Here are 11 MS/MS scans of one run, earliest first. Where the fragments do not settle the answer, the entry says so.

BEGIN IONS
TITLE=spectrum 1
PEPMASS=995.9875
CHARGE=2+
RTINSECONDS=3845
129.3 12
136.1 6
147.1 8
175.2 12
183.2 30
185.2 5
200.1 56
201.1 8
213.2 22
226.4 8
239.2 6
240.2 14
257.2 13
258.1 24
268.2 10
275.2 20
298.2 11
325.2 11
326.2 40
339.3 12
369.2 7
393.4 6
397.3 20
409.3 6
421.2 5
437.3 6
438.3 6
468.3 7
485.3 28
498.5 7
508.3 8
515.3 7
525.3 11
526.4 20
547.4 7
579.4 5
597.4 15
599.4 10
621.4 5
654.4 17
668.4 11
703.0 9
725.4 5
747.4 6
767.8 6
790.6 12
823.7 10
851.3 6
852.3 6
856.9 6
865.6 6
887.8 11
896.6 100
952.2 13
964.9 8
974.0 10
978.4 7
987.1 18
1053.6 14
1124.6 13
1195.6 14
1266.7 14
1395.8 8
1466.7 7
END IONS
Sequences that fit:
1) AQPDLAEAAATTTENPLQK with a sodium ion in place of a proton (+21.982 Da); the site is not settled	90%
Fragment assignments:
y1 147.1
b2-NH3 183.2
b2 200.1
y2-H2O 257.2
y2-NH3 258.1
y2 275.2
y4-NH3 468.3
y4 485.3
b5-NH3 508.3
b5 525.3
b6-NH3 579.4
y5 599.4
b7 725.4
y15(2+) 790.6
y7 851.3
y17(2+) 896.6
prec-H2O(2+) 987.1
y9 1053.6
y10 1124.6
y11 1195.6
y12 1266.7
y13 1395.8
y14 1466.7

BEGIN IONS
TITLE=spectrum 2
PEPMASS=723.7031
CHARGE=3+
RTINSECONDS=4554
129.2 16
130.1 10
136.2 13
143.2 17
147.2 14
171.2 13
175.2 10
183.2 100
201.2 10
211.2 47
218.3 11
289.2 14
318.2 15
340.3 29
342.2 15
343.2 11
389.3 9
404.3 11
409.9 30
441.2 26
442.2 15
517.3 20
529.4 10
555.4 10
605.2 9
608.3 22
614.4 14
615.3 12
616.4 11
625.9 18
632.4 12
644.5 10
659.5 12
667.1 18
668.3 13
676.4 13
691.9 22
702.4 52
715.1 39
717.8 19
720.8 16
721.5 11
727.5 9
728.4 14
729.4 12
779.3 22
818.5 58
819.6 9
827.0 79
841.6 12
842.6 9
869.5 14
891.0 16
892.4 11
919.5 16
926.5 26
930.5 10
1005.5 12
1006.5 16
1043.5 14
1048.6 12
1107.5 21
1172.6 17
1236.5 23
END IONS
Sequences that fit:
1) GLM(ox)AKPDGSIIETPITANFR with a sodium ion in place of a proton (+21.982 Da); the site is not settled	90%
Fragment assignments:
a2 143.2
b2 171.2
y1 175.2
b3 318.2
b4 389.3
y7(2+) 409.9
b5 517.3
y5 608.3
b6 614.4
b12(2+) 625.9
b13(2+) 676.4
prec-H2O(3+) 717.8
y13(2+) 720.8
y6 721.5
y7 818.5
y7 isotope 819.6
y15(2+) 827.0
y16(2+) 891.0
y8 919.5
y17(2+) 926.5

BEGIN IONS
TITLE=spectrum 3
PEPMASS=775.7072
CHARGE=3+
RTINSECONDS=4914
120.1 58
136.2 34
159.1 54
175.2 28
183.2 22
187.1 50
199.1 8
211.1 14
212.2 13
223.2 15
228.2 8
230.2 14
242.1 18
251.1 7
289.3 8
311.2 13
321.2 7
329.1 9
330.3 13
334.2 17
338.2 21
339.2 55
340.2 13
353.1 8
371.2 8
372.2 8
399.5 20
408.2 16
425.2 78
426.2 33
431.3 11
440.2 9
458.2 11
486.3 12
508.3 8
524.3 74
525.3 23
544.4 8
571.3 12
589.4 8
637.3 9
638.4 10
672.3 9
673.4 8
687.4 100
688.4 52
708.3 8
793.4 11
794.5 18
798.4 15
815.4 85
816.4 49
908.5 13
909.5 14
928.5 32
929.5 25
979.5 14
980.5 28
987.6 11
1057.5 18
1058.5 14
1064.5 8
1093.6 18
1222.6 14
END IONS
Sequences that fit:
1) SVFPIQSYSGN(deam)SELQYVSYR	45%
2) SVFPIQ(deam)SYSGNSELQYVSYR	35%
3) SVFPIQSYSGNSELQ(deam)YVSYR	5%
Fragment assignments (first sequence):
F immonium 120.1
Y immonium 136.2
a2 159.1
y1 175.2
b2 187.1
y2-NH3 321.2
b3 334.2
y2 338.2
y3-NH3 or y6(2+) 408.2
y3 425.2
b4 431.3
y4 524.3
y4 isotope 525.3
b5 544.4
b6 672.3
y5 687.4
y5 isotope 688.4
y6-NH3 798.4
y6 815.4
y6 isotope 816.4
y7 928.5
y17-H2O(2+) 987.6
y8 1057.5
y8 isotope 1058.5

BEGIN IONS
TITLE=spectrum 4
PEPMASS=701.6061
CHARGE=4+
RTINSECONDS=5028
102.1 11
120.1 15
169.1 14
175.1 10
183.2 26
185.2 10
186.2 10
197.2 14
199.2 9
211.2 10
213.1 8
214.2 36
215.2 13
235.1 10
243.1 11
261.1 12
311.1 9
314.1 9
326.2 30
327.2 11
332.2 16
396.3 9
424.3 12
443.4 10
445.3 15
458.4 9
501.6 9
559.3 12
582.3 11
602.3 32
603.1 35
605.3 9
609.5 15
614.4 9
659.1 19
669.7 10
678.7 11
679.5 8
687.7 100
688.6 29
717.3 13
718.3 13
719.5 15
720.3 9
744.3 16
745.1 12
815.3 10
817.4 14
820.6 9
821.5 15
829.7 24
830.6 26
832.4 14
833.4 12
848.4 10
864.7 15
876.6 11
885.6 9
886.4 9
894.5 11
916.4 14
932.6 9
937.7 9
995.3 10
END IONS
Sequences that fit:
1) VNPIDFENSEGNLGLSN(deam)AVLHHLANK	65%
2) VNPIDFENSEGN(deam)LGLSNAVLHHLANK	20%
Fragment assignments (first sequence):
F immonium 120.1
b2 214.2
y2-H2O 243.1
y2 261.1
b3 311.1
y3 332.2
b4 424.3
y4 445.3
y5 582.3
y11(2+) 603.1
y13(2+) 687.7
y6 719.5
y6 isotope 720.3
y14(2+) or b14(2+) 744.3
b7 815.3
y7 832.4
y17(2+) 894.5
y19(2+) 995.3

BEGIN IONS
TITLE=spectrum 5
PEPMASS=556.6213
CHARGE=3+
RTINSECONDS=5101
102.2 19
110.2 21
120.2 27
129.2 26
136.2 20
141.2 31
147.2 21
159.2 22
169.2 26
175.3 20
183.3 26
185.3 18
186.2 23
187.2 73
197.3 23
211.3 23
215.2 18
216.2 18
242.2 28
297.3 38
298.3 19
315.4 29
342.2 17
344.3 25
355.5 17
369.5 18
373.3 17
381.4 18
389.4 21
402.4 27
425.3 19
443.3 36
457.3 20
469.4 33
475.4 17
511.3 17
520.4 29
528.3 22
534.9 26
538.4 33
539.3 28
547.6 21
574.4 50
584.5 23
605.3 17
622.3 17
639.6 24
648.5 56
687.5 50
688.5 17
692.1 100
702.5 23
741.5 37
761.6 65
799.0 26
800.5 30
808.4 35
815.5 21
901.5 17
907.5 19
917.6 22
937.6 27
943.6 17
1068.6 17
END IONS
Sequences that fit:
1) AN(deam)VSQVMHIIGDVAGR	95%
Fragment assignments:
H immonium 110.2
a2 159.2
b2-H2O 169.2
y1 175.3
b2 187.2
y2-NH3 215.2
y7(2+) 344.3
b4 373.3
y4 402.4
y9(2+) 469.4
y10(2+) 534.9
y6 574.4
y11(2+) 584.5
y12(2+) 648.5
y7 687.5
y7 isotope 688.5
y13(2+) 692.1
y14(2+) 741.5
y15(2+) 799.0
y8 800.5
y9 937.6
y10 1068.6

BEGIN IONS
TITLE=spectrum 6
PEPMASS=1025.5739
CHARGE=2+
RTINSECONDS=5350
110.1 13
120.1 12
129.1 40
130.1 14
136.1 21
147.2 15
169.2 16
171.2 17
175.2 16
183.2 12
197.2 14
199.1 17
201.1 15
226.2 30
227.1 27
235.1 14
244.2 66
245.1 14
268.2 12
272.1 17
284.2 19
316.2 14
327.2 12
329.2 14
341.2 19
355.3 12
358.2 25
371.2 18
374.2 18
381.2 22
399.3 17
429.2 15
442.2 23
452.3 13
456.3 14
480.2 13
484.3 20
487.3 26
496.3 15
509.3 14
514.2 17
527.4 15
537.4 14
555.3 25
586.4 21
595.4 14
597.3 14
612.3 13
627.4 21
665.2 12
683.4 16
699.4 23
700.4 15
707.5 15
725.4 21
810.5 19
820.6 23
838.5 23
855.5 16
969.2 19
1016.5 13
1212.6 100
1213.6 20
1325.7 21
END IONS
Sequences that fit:
1) (ac)-LKDGVGLLPTSLDIVENPK	90%
Fragment assignments:
y1-H2O 129.1
y1 147.2
y2-H2O 226.2
y2 244.2
b2 284.2
y3-NH3 341.2
y3 358.2
a3 371.2
b3-H2O 381.2
b3 399.3
b4 456.3
y4 487.3
b5-H2O 537.4
b5 555.3
y5 586.4
b6-NH3 595.4
b6 612.3
y6 699.4
b7-H2O 707.5
b7 725.4
a8 810.5
b8-H2O 820.6
b8 838.5
prec-H2O(2+) 1016.5
y11 1212.6
y11 isotope 1213.6
y12 1325.7

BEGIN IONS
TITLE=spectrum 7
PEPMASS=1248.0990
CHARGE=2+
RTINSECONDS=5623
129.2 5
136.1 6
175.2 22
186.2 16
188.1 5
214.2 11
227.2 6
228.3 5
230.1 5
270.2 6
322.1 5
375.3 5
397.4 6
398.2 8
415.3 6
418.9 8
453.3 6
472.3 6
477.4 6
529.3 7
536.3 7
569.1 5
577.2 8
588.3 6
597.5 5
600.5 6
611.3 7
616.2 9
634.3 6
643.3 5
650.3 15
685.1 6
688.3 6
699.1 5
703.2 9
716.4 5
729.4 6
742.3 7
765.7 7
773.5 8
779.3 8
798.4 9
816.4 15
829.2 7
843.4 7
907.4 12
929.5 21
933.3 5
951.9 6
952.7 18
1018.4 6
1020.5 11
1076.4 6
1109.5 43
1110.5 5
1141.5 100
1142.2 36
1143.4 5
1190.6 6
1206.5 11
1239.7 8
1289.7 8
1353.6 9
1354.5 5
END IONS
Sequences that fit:
1) NVPN(deam)GQMSSLIFGELQENTLM(ox)R	90%
2) NVPNGQ(deam)MSSLIFGELQENTLM(ox)R	5%
Fragment assignments (first sequence):
y1 175.2
a2 186.2
b2 214.2
y2 322.1
a4 398.2
y4 536.3
b6 611.3
y5 650.3
b7 742.3
y6 779.3
b8 829.2
y7 907.4
y8 1020.5
y20(2+) 1141.5
y10 1206.5
b12 1289.7
y11 1353.6
y11 isotope 1354.5

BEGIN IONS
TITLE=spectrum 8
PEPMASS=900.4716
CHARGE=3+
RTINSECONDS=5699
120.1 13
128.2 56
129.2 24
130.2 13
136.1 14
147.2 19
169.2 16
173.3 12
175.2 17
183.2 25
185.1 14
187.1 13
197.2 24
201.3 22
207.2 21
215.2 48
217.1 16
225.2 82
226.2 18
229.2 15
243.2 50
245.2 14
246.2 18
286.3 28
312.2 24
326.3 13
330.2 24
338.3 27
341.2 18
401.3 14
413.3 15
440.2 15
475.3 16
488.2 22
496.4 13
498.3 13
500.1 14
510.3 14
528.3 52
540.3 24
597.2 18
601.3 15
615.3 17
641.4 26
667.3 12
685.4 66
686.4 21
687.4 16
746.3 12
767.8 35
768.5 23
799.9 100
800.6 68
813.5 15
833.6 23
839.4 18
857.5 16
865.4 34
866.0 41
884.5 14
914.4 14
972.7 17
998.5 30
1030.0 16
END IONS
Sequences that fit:
1) (ac)-LSLGDLDTLMPQDM(ox)INAKPISAAVK	90%
Fragment assignments:
a1 128.2
y1 147.2
a2 215.2
y2-NH3 229.2
b2 243.2
y2 246.2
b4 413.3
y5 475.3
b5-H2O 510.3
b5 528.3
b6 641.4
y7 685.4
y7 isotope 686.4
y15(2+) 799.9
y8 813.5
b8-H2O 839.4
b8 857.5
y16(2+) 865.4
y9 884.5
y18(2+) 972.7
y10 998.5
y19(2+) 1030.0

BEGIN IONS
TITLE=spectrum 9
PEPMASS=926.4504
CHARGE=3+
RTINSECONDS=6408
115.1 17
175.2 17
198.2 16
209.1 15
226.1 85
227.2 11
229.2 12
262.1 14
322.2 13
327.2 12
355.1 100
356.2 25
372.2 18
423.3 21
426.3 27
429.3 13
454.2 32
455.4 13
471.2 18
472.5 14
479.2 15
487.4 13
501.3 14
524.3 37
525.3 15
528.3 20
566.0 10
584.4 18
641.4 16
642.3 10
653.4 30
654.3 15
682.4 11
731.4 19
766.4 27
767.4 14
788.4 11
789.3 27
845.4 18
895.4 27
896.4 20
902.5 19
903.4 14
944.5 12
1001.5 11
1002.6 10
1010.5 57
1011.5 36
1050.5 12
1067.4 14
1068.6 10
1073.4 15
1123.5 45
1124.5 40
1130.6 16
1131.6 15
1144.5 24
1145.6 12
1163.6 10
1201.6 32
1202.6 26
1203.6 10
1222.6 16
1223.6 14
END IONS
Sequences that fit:
1) AHYVLM(ox)NVE(cam)APQEVIDELETTFR	40%
2) AH(cam)YVLM(ox)NVEAPQEVIDELETTFR	15%
3) AHYVLM(ox)NVEAPQE(cam)VIDELETTFR	5%
Fragment assignments (first sequence):
y1 175.2
b2 209.1
y2 322.2
y5(2+) 327.2
b3 372.2
y3 or b7(2+) 423.3
b4 471.2
y4 524.3
y4 isotope 525.3
b9(2+) 566.0
b5 584.4
y5 653.4
y5 isotope 654.3
b6 or y12-H2O(2+) 731.4
y6 766.4
y6 isotope 767.4
b7 845.4
y7 895.4
b8 944.5
y8 1010.5
y8 isotope 1011.5
y9 1123.5
y9 isotope 1124.5
b9 1130.6
b10 1201.6
b10 isotope 1202.6
y10 1222.6
y10 isotope 1223.6

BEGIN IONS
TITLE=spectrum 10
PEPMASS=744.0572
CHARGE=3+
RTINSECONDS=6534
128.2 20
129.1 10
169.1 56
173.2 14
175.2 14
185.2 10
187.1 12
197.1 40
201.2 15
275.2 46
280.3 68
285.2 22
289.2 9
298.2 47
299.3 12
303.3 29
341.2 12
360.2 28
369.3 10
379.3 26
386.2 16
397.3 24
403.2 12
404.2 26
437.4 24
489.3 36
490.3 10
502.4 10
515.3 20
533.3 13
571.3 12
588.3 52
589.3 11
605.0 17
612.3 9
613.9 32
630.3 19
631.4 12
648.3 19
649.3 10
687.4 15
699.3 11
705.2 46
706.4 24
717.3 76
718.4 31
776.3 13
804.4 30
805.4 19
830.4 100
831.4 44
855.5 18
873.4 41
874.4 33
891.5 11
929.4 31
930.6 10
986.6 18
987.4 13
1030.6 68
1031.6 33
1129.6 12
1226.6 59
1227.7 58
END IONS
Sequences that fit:
1) (ac)-IFTEDGVSIPVTVIEVEANR	75%
Fragment assignments:
y1 175.2
a2 275.2
b2-H2O 285.2
y2 289.2
b2 303.3
y3 360.2
b3-H2O 386.2
b3 404.2
y4 489.3
y4 isotope 490.3
b4-H2O 515.3
b4 533.3
y5-NH3 571.3
y5 588.3
y5 isotope 589.3
y11(2+) 613.9
b5-H2O 630.3
b5 648.3
b5 isotope 649.3
y6-H2O 699.3
b6 705.2
b6 isotope 706.4
y6 717.3
y6 isotope 718.4
a7 776.3
b7 804.4
b7 isotope 805.4
y7 830.4
y7 isotope 831.4
b8-H2O 873.4
b8 891.5
y8 929.4
y8 isotope 930.6
b9-H2O 986.6
b9-H2O isotope 987.4
y9 1030.6
y9 isotope 1031.6
y10 1129.6
y11 1226.6

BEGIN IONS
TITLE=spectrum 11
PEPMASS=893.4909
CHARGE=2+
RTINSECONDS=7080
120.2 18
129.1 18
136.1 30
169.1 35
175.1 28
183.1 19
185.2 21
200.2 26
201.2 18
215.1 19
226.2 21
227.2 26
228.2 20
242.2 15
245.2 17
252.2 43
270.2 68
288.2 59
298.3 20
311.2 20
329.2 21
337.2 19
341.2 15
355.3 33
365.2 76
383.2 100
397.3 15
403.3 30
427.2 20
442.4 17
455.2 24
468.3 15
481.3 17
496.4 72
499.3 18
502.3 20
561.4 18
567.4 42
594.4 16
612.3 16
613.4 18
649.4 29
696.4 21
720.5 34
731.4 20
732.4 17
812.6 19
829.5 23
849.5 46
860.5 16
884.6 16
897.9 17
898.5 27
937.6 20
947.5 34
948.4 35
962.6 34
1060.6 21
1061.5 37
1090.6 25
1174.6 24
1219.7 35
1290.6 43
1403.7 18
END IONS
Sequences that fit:
1) (+26)-AATILAEQLEAFVDLR	90%
Fragment assignments:
F immonium 120.2
b2 169.1
y1 175.1
a3 242.2
b3-H2O 252.2
b3 270.2
y2 288.2
a4 355.3
b4-H2O 365.2
b4 383.2
y3 403.3
a5 468.3
b5 496.4
y4 502.3
b6 567.4
y5 649.4
b7 696.4
y6 720.5
y7 849.5
prec-H2O(2+) 884.6
b9 937.6
y8 962.6
y9 1090.6
y10 1219.7
y11 1290.6
y12 1403.7

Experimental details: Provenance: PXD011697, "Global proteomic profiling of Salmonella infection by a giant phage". The sample: organism: Salmonella enterica serovar Typhimurium; material: cells; medium: M9CA medium with glucose. Protease for the digest: trypsin. Spectrometer: Orbitrap Fusion Lumos. Fragments were measured at unit resolution, so match them within 0.5 m/z.